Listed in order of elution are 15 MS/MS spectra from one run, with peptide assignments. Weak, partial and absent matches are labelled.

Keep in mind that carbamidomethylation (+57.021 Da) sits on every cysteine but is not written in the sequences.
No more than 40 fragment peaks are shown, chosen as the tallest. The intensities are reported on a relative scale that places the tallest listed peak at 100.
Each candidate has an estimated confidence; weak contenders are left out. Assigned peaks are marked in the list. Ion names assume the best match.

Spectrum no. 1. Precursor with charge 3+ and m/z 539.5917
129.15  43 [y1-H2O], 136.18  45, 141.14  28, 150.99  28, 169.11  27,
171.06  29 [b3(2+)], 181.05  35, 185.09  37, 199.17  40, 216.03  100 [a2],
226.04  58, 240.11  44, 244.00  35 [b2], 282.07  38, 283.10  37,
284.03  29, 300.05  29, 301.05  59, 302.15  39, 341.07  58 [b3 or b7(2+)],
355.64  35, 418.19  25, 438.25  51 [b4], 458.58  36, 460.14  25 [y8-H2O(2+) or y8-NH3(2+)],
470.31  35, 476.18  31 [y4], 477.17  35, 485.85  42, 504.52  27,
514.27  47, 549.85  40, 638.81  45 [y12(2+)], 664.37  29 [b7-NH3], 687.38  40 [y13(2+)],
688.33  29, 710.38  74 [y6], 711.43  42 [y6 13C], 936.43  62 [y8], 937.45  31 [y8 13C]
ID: NEPPAATPEPHEAEK
Conf.: high, 90%
Explained intensity: 43%
Cleavages seen: 6 of 14
Residues whose order the peaks leave open: N1-E2, A5-T7, P8-E9, P10-H11, E12-K15

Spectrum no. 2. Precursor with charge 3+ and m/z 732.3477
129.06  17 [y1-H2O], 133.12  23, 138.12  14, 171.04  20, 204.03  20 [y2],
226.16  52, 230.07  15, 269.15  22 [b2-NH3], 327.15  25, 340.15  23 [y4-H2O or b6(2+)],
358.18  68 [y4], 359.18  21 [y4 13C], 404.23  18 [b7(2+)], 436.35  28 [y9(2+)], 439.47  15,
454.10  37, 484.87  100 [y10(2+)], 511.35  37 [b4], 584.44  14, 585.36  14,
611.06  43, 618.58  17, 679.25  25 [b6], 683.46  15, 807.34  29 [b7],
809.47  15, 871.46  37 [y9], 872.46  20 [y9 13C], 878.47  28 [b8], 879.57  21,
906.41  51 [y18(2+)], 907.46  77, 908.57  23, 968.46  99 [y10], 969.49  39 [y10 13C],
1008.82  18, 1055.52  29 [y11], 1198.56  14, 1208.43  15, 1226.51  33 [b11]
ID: ERPQPAQACTSPPSEAEPGGK at M+1
Conf.: very high, 99%
Explained intensity: 60%
Cleavages seen: 10 of 20
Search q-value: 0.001
Residues whose order the peaks leave open: E1-P3, P5-A6, C9-T10, P13-E17, P18-G19, G20-K21

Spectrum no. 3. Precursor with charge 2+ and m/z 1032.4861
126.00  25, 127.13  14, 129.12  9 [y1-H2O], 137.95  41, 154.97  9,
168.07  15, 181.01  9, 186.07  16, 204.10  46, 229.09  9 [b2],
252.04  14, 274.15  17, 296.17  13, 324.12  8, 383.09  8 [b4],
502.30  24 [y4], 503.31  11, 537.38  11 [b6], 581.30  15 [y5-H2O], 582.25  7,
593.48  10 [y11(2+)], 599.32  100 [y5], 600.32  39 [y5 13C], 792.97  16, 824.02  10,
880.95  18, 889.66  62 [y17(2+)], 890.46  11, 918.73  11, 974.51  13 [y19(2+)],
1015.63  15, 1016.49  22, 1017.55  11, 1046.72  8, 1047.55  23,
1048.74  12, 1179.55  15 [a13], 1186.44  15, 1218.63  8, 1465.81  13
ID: DLGPPGPEDSGKGQEPPEEK at M+1
Conf.: high, 85%
Explained intensity: 42%
Cleavages seen: 8 of 19
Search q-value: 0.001
Residues whose order the peaks leave open: P5-G6, P7-D9, S10-E15, P17-K20

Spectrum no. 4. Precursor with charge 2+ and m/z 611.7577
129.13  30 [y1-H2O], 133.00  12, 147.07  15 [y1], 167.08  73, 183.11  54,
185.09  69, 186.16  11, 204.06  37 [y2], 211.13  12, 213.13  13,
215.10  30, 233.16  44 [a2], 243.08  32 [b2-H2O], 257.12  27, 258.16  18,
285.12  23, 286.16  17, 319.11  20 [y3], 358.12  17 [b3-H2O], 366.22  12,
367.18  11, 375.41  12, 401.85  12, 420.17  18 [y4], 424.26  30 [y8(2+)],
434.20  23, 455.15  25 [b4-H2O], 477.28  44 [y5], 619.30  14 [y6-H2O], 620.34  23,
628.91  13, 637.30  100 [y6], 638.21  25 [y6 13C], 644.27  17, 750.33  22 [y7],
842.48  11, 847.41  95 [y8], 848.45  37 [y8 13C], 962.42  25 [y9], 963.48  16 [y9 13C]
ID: Q[Deamidated]MDPICGTN[Deamidated]GK
Conf.: very high, 99%
Explained intensity: 57%
Cleavages seen: 9 of 10
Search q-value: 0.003
Protein match: Seminal plasma acrosin inhibitor A1 (P00999)
Residues whose order the peaks leave open: Q1-M2

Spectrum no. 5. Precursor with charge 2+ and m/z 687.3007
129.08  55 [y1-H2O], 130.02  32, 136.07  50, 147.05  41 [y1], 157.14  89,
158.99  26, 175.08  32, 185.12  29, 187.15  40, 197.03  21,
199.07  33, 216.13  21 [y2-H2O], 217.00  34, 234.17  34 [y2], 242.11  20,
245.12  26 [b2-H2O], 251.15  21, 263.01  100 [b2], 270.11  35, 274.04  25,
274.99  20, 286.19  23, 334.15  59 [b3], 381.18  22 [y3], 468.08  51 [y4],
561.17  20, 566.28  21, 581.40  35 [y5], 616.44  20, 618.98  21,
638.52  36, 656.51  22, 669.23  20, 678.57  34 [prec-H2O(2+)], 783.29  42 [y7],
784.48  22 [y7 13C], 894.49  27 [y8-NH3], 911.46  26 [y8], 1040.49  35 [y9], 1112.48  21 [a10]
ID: M[Oxidation]N[Deamidated]AEQSDLSFSK
Conf.: very high, 99%
Explained intensity: 49%
Cleavages seen: 9 of 11
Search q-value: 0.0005
Residues whose order the peaks leave open: M1-N2, S6-D7

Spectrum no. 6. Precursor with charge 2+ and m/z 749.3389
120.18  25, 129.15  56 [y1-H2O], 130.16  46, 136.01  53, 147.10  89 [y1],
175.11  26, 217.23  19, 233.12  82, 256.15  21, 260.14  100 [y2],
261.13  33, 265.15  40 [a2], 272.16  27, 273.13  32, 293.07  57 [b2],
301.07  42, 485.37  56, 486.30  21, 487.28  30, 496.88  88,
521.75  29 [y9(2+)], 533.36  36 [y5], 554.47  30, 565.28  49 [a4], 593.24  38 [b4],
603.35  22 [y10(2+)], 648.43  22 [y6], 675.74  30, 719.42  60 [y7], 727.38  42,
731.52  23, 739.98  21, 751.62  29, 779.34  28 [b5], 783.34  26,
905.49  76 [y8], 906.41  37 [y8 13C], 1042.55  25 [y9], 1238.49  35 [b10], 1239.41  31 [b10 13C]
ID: YEYHWADGTN[Deamidated]IK
Conf.: high, 95%
Explained intensity: 51%
Cleavages seen: 8 of 11
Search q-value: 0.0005
Residues whose order the peaks leave open: Y1-E2, G8-N10

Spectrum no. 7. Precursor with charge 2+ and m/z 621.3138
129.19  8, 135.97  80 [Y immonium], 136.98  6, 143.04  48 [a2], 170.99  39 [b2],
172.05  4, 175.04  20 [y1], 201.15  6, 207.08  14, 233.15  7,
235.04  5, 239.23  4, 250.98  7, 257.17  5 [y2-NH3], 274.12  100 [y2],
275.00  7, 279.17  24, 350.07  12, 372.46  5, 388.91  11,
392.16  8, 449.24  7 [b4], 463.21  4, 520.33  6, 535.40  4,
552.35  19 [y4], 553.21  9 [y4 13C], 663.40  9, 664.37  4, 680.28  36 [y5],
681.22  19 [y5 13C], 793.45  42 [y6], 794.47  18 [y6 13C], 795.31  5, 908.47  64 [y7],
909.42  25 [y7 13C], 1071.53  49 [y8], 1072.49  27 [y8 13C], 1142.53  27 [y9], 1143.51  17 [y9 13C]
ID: VAYDLQYN[Deamidated]VR
Conf.: very high, 99%
Explained intensity: 80%
Cleavages seen: 8 of 9
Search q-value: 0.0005
Residues whose order the peaks leave open: Y7-N8

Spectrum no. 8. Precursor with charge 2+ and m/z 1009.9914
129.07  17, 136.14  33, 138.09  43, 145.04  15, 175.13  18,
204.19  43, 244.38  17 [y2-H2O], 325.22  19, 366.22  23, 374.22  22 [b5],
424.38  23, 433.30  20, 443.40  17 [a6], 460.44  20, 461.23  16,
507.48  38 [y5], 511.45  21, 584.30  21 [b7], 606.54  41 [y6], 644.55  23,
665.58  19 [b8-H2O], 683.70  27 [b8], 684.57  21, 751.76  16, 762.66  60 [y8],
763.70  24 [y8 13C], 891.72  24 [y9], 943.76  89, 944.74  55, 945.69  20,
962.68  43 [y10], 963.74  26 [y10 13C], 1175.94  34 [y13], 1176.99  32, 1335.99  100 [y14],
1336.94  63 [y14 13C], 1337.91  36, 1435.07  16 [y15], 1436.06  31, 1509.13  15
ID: GDSGGPLVCGGVAEGVVTSGSR at M+1
Conf.: high, 90%
Explained intensity: 48%
Cleavages seen: 9 of 21
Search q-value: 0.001
Protein match: Complement factor D (CFD, P51779)
Residues whose order the peaks leave open: G1-G5, P6-L7, G10-V12, G15-V16, T18-R22

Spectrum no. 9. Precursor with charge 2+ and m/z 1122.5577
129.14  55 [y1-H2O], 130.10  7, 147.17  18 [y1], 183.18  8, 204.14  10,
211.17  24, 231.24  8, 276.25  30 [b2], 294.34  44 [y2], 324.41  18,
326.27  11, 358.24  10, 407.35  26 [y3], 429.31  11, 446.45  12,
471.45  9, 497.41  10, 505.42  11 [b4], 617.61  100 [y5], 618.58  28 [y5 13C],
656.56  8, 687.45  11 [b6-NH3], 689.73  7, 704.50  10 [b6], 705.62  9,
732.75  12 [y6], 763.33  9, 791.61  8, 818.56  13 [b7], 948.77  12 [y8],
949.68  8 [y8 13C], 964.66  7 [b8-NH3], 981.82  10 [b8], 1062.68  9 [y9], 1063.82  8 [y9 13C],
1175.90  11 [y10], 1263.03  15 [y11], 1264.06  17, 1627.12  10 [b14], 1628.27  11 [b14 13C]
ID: FKNDQANYSLNTDDPLIFK at M+1
Conf.: very high, 99%
Explained intensity: 70%
Cleavages seen: 13 of 18
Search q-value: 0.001
Protein match: Adenosine deaminase (ADA, A0A0B8RW47)
Residues whose order the peaks leave open: F1-K2, N3-D4, Q5-A6, T12-D13, P15-L16

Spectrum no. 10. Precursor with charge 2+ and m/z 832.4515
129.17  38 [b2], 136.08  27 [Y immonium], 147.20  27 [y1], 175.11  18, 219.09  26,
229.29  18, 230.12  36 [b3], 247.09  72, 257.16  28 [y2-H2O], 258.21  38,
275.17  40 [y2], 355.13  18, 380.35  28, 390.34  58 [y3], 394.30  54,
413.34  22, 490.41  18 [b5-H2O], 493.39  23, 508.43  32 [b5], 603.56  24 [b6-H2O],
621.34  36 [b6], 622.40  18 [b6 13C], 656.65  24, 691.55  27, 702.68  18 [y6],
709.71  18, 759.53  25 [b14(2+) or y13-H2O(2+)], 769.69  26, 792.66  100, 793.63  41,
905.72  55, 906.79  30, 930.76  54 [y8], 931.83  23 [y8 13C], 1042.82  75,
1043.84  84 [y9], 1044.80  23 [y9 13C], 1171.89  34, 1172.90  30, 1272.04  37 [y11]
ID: GATYN[Deamidated]IIVEALKDQK
Conf.: very high, 98%
Explained intensity: 45%
Cleavages seen: 10 of 14
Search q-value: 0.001
Residues whose order the peaks leave open: G1-A2, V8-E9, A10-K12

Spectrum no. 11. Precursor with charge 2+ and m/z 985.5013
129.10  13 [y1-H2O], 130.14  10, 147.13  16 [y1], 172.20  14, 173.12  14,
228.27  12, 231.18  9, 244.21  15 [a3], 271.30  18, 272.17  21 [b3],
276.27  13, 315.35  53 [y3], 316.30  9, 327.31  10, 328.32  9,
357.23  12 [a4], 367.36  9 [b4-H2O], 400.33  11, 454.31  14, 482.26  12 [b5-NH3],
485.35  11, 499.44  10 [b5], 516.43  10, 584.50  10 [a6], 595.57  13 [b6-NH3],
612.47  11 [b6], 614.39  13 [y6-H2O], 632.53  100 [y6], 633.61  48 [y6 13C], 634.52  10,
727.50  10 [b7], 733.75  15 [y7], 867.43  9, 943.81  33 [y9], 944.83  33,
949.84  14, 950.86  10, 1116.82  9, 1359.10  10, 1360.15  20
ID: GN[Deamidated]VLNLN[Deamidated]GAGDPLTPGYPAK
Conf.: moderate, 80%
Next best: GNVLN[Deamidated]LN[Deamidated]GAGDPLTPGYPAK [very low, 15%]

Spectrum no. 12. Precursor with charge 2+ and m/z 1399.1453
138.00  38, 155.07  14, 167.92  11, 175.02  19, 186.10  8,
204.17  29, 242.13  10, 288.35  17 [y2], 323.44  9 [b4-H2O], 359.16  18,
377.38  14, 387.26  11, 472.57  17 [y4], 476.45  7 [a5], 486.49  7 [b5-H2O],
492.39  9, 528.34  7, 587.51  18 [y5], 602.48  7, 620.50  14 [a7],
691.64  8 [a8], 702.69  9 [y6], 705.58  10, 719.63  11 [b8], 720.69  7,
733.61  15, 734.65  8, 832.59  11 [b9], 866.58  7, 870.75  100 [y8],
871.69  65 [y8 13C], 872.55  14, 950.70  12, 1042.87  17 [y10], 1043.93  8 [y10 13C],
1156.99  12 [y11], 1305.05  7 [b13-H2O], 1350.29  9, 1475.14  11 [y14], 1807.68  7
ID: VPGSYSGALCGLCGNFNGDPADDLALR at M+1
Conf.: high, 90%
Explained intensity: 55%
Cleavages seen: 10 of 26
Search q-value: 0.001
Residues whose order the peaks leave open: V1-A8, C10-C13, G14-F16, G18-D19, P20-A21, L24-A25, L26-R27

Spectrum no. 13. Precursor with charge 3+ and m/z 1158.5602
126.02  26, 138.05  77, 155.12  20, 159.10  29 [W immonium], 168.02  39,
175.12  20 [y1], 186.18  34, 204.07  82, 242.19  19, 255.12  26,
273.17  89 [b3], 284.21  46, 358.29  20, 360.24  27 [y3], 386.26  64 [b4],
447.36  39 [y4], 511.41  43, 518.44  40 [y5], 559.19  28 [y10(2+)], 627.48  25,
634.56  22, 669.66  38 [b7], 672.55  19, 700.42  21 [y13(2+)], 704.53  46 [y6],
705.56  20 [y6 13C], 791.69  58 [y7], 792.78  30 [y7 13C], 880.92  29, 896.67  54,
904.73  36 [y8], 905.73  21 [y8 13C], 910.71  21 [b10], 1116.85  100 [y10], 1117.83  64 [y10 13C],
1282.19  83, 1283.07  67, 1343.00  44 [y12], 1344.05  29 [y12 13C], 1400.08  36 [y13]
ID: GSQLPGEPGSPPPTQLWASGQGPEPDLSWASGQR at M+2
Conf.: moderate, 75%
Next best: GSQLPGEPGSPPPTQ[Deamidated]LWASGQGPEPDLSWASGQR at M+1 [very low, 15%]

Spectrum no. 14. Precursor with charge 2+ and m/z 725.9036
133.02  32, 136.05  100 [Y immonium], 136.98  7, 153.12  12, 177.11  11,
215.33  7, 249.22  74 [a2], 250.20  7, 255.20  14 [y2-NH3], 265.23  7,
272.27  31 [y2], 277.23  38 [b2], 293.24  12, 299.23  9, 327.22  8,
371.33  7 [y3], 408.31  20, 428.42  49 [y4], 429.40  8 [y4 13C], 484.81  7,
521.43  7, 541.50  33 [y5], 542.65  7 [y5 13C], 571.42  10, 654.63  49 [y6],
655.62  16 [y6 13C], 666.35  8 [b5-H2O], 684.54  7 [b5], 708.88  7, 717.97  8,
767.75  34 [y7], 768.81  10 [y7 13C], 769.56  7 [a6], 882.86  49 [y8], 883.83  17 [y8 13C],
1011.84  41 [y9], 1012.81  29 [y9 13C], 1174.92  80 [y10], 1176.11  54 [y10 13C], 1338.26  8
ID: IYYEN[Deamidated]ILLGVPR
Conf.: very high, 98%
Explained intensity: 81%
Cleavages seen: 9 of 11
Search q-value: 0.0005
Residues whose order the peaks leave open: I1-Y2, P11-R12

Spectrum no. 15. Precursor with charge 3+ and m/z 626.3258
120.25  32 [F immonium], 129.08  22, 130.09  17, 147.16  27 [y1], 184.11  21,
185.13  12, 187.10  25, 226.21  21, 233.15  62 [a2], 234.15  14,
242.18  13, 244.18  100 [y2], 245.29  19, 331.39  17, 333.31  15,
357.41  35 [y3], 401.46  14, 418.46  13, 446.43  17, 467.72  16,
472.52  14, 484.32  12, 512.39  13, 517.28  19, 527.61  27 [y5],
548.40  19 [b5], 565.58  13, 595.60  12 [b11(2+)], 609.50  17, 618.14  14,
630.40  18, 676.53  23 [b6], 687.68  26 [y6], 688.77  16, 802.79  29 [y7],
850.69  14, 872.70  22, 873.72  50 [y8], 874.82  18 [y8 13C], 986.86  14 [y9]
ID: FLDGDQLTLADCGLLPK at M+1
Conf.: very high, 99%
Explained intensity: 52%
Cleavages seen: 10 of 16
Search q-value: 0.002
Protein match: Chloride intracellular channel protein 3 (CLIC3, A0A287A988)
Residues whose order the peaks leave open: F1-D5, L7-T8, G13-L14

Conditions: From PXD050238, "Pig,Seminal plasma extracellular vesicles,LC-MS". The sample derives from Sus scrofa domesticus. The sample: strain: Yorkshire; material: seminal plasma extracellular vesicles; extract: ultracentrifugation-isolated vesicles, urea lysis, FASP trypsin digest. Enzymatic digestion was performed using trypsin. The instrument in this experiment was Orbitrap Fusion; ions were fragmented by HCD. Fragment masses are of low resolution, good to about 0.5 m/z.